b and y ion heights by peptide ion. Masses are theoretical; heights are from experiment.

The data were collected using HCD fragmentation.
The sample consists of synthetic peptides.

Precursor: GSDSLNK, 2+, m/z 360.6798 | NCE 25
145.061 <35> b2 / 147.113 <11> y1 / 260.088 <3> b3 / 261.156 <31> y2
332.169 <9> y6²⁺ / 347.120 <3> b4 / 374.240 <16> y3 / 461.272 <57> y4
576.299 <100> y5 / 663.331 <2> y6

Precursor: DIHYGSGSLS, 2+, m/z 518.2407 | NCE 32
106.050 <57> y1 / 110.071 <21> imm H / 219.134 <21> y2 / 366.177 <89> b3
529.241 <42> b4 / 586.262 <21> b5 / 673.294 <18> b6 / 730.315 <35> b7
817.348 <100> b8

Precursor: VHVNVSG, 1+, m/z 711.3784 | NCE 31
237.135 <100> b2 / 262.140 <3> y3 / 336.203 <67> b3 / 450.246 <44> b4
475.251 <4> y5 / 549.314 <33> b5 / 612.310 <12> y6 / 636.346 <7> b6

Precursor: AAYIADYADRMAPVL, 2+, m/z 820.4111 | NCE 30
132.102 <3> y1 / 143.081 <6> b2 / 231.170 <10> y2 / 306.145 <79> b3
328.223 <84> y3 / 399.260 <7> y4 / 419.229 <18> b4 / 490.266 <7> b5
555.764 <19> b10²⁺ / 605.293 <3> b6 / 621.285 <3> b11²⁺ / 686.402 <11> y6
801.429 <14> y7 / 872.466 <29> y8 / 1035.529 <34> y9 / 1110.521 <14> b10
1150.556 <49> y10 / 1221.593 <85> y11 / 1241.562 <17> b11 / 1312.599 <100> b12
1334.677 <18> y12

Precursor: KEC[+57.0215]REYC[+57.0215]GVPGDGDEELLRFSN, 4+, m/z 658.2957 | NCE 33
133.061 <51> y1 / 220.093 <18> y2 / 235.111 <6> b5³⁺ / 258.145 <2> b2
352.163 <2> b5²⁺ / 367.161 <8> y3 / 375.219 <6> y6²⁺ / 433.695 <2> b6²⁺
513.710 <5> b7²⁺ / 523.262 <49> y4 / 542.221 <22> b8²⁺ / 574.277 <2> b4
591.755 <100> b9²⁺ / 636.346 <76> y5 / 640.282 <6> b10²⁺ / 668.792 <6> b11²⁺
703.319 <2> b5 / 726.306 <13> b12²⁺ / 749.430 <41> y6 / 754.816 <7> b13²⁺
755.341 <7> b19³⁺ / 804.363 <3> b20³⁺ / 812.330 <26> b14²⁺ / 833.374 <1> b21³⁺
866.383 <2> b6 / 876.851 <14> b15²⁺ / 878.473 <17> y7 / 941.373 <15> b16²⁺
997.915 <2> b17²⁺ / 1007.516 <3> y8 / 1026.413 <1> b7 / 1083.435 <4> b8
1182.503 <26> b9

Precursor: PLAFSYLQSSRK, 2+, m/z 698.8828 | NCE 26
147.113 <17> y1 / 211.144 <70> b2 / 282.181 <87> b3 / 429.250 <23> b4
477.278 <24> y4 / 516.282 <7> b5 / 558.296 <16> y9²⁺ / 593.814 <88> y10²⁺
605.337 <33> y5 / 625.830 <21> b11²⁺ / 650.356 <43> y11²⁺ / 679.345 <6> b6
718.421 <42> y6 / 792.429 <6> b7 / 881.484 <35> y7 / 968.516 <92> y8
1115.584 <73> y9 / 1186.621 <100> y10 / 1299.706 <5> y11

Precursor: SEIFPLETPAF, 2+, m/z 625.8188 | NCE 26
166.086 <71> y1 / 217.082 <43> b2 / 237.123 <9> y2 / 330.166 <78> b3
334.176 <95> y3 / 435.224 <67> y4 / 477.234 <27> b4 / 774.403 <100> y7
816.414 <31> b7 / 917.461 <28> b8 / 921.472 <29> y8 / 1085.551 <20> b10

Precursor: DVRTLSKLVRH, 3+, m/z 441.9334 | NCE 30
156.077 <25> y1 / 206.127 <3> y3²⁺ / 215.103 <4> b2 / 236.629 <2> b4²⁺
262.669 <28> y4²⁺ / 312.178 <13> y2 / 326.716 <13> y5²⁺ / 370.232 <7> y6²⁺
371.204 <8> b3 / 400.735 <3> b7²⁺ / 411.246 <83> y3 / 457.277 <20> b8²⁺
472.251 <21> b4 / 477.298 <2> y8²⁺ / 524.330 <100> y4 / 555.349 <8> y9²⁺
584.862 <21> b10²⁺ / 585.336 <37> b5 / 652.425 <13> y5 / 672.367 <46> b6
739.457 <10> y6 / 800.462 <23> b7

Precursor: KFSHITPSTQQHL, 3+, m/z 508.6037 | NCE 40
132.102 <4> y1 / 250.634 <10> b4²⁺ / 269.161 <62> y2 / 276.171 <2> b2
307.176 <4> b5²⁺ / 357.700 <9> b6²⁺ / 397.219 <8> y3 / 405.709 <20> y7²⁺
456.233 <4> y8²⁺ / 500.262 <100> b4 / 525.278 <4> y4 / 613.346 <11> b5
626.326 <16> y5 / 713.358 <26> y6 / 810.410 <34> y7 / 911.458 <6> y8
999.526 <2> b9 / 1024.542 <1> y9

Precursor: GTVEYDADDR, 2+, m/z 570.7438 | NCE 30
159.076 <12> b2 / 175.119 <14> y1 / 290.146 <26> y2 / 387.187 <11> b4
405.173 <7> y3 / 476.210 <29> y4 / 591.237 <48> y5 / 754.300 <100> y6
883.343 <99> y7 / 982.411 <19> y8

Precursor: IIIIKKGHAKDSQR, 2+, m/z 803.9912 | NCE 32
175.119 <16> y1 / 227.175 <80> b2 / 340.259 <80> b3 / 390.210 <41> y3
453.344 <15> b4 / 577.823 <28> y10²⁺ / 634.365 <30> y11²⁺ / 690.907 <43> y12²⁺
709.533 <14> b6 / 841.427 <16> y7 / 898.449 <100> y8 / 1026.544 <53> y9
1154.639 <30> y10 / 1217.773 <13> b11 / 1267.723 <11> y11

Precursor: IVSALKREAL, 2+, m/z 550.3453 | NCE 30
132.102 <34> y1 / 203.139 <11> y2 / 213.160 <42> b2 / 300.192 <6> b3
365.235 <3> y6²⁺ / 371.229 <6> b4 / 400.753 <5> y7²⁺ / 444.269 <81> y8²⁺
449.279 <4> b8²⁺ / 484.313 <3> b5 / 484.798 <11> b9²⁺ / 488.283 <10> y4
493.803 <56> y9²⁺ / 616.378 <18> y5 / 729.462 <16> y6 / 887.531 <100> y8
986.599 <7> y9

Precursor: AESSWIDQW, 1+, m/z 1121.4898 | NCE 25
201.087 <8> b2 / 205.097 <2> y1 / 288.119 <12> b3 / 333.156 <34> y2
375.151 <15> b4 / 448.183 <26> y3 / 561.230 <100> b5 / 674.314 <88> b6
747.346 <38> y5 / 789.341 <67> b7 / 834.378 <11> y6 / 917.400 <63> b8
921.410 <12> y7 / 1050.453 <3> y8

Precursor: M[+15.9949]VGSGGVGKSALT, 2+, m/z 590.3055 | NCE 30
120.066 <51> y1 / 233.150 <27> y2 / 247.111 <82> b2 / 304.133 <30> b3
391.165 <13> b4 / 438.716 <11> b10²⁺ / 448.186 <4> b5 / 474.234 <18> b11²⁺
505.208 <5> b6 / 516.788 <17> y12²⁺ / 519.314 <9> y5 / 530.776 <14> b12²⁺
576.335 <31> y6 / 604.276 <14> b7 / 675.404 <6> y7 / 732.425 <16> y8
789.446 <34> y9 / 876.479 <26> y10 / 933.500 <100> y11 / 947.461 <34> b11
1032.568 <10> y12 / 1060.546 <10> b12